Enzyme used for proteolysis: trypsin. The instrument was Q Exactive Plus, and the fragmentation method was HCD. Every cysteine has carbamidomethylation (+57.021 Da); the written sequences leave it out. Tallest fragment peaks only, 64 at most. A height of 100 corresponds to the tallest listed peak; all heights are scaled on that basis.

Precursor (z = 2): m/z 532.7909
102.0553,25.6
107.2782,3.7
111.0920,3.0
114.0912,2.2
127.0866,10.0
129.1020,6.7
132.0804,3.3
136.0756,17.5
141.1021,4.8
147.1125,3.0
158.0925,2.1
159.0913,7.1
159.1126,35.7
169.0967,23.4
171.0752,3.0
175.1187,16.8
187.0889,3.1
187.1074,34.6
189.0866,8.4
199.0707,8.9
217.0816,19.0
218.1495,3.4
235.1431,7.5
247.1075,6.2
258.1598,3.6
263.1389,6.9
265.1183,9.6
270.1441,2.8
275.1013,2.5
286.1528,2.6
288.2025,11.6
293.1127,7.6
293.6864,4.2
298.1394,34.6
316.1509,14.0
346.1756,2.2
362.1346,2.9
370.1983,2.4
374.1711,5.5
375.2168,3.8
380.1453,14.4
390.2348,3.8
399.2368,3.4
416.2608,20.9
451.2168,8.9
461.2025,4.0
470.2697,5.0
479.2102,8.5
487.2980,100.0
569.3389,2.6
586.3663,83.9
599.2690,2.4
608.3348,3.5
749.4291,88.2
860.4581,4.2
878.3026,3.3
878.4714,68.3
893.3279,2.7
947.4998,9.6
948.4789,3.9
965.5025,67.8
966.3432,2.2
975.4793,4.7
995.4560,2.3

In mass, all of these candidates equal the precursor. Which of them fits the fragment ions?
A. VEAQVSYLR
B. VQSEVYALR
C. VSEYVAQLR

C, namely VSEYVAQLR.

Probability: 0.99
Labelled peaks: immonium E 102.0553, immonium Y 136.0756, y1-NH3+ 158.0925, a2+ 159.1126, b2-H2O+ 169.0967, y1+ 175.1187, b2+ 187.1074, int. SE-CO 189.0866, int. SE-H2O 199.0707, int. SE 217.0816, int. YV-CO 235.1431, int. YV 263.1389, int. EY-CO 265.1183, int. EY-H2O 275.1013, y2+ 288.2025, int. EY 293.1127, y5++ 293.6864, b3-H2O+ 298.1394, b3+ 316.1509, int. SEY-H2O 362.1346, y6++ 375.2168, int. SEY 380.1453, y3-NH3+ 399.2368, y3+ 416.2608, a4+ 451.2168, b4-H2O+ 461.2025, y4-NH3+ 470.2697, b4+ 479.2102, y4+ 487.2980, y5-NH3+ 569.3389, y5+ 586.3663, y6+ 749.4291, y7-H2O+ 860.4581, y7+ 878.4714, y8-H2O+ 947.4998, y8-NH3+ 948.4789, y8+ 965.5025